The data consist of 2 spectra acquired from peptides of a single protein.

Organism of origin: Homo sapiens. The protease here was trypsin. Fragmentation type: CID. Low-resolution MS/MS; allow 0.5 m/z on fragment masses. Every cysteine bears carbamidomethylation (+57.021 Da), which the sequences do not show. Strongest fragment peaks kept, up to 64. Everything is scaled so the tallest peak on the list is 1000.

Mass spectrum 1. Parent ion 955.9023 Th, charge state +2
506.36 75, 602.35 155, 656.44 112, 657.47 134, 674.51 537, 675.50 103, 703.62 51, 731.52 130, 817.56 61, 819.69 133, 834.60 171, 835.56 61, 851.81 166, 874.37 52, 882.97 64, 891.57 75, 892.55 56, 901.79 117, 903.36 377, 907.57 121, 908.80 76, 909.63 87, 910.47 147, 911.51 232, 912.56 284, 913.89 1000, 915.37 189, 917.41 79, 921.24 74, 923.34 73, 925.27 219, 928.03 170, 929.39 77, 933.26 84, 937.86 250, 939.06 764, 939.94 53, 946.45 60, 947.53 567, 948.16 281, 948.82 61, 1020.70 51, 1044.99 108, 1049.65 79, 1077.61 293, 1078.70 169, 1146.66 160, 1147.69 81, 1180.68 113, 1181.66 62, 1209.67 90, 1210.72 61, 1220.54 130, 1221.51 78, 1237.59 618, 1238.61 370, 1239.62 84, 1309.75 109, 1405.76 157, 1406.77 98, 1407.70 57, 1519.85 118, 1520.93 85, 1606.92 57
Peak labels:
y5+ 506.36
y7+ 674.51
y8+ 834.60
y9+ 1020.70
y10+ 1180.68
y11+ 1309.75
y14++ 819.69
b5+ 602.35
b6+ 731.52
b7+ 891.57
b8+ 1077.61
b9+ 1237.59
b11+ 1405.76
b12+ 1519.85
b13+ 1606.92
b15++ 882.97
y7-H2O+ 656.44
y7-NH3+ 657.47
y8-NH3+ 817.56
b7-NH3+ 874.37
b9-NH3+ 1220.54
a8+ 1049.65
y7+ isotope 675.50
y8+ isotope 835.56
b8+ isotope 1078.70
y10+ isotope 1181.66
b9-NH3+ isotope 1221.51
b9+ isotope 1238.61
b11+ isotope 1406.77
b12+ isotope 1520.93
Proposed peptides:
1) CIGRDECWCPANSTGK (firm, 99%)

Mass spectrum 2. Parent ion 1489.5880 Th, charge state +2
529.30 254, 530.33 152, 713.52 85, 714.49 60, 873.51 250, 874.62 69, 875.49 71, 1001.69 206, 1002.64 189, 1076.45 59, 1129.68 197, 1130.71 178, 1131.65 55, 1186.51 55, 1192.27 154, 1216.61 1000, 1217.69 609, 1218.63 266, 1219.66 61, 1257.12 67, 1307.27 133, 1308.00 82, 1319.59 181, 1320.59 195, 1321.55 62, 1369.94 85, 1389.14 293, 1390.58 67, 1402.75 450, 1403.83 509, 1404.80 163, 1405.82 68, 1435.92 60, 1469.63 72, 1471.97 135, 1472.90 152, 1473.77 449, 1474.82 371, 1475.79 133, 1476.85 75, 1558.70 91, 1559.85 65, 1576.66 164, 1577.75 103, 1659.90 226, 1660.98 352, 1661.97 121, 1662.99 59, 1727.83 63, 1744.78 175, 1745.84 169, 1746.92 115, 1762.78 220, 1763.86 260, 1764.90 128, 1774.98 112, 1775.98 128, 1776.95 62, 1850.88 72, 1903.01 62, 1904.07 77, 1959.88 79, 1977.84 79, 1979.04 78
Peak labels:
y4+ 529.30
y6+ 713.52
y7+ 873.51
y8+ 1001.69
y9+ 1129.68
y10+ 1216.61
y11+ 1402.75
y12+ 1473.77
y14+ 1659.90
y15+ 1774.98
y16+ 1903.01
y19++ 1192.27
y21++ 1307.27
b8+ 1076.45
b10+ 1319.59
b13+ 1576.66
b14+ 1762.78
b16+ 1977.84
b9-H2O+ 1186.51
b13-H2O+ 1558.70
b14-H2O+ 1744.78
b16-H2O+ 1959.88
y7+ isotope 874.62
y9+ isotope 1130.71
y10+ isotope 1217.69
y12+ isotope 1474.82
b13-H2O+ isotope 1559.85
b13+ isotope 1577.75
b14-H2O+ isotope 1745.84
b14+ isotope 1763.86
y15+ isotope 1775.98
y16+ isotope 1904.07
b16+ isotope 1979.04
Proposed peptides:
1) TTYTECCCQDGEAWSQQCALCPPR (firm, 99%)

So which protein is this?
Latent-transforming growth factor beta-binding protein 2 (LTBP2, Q14767).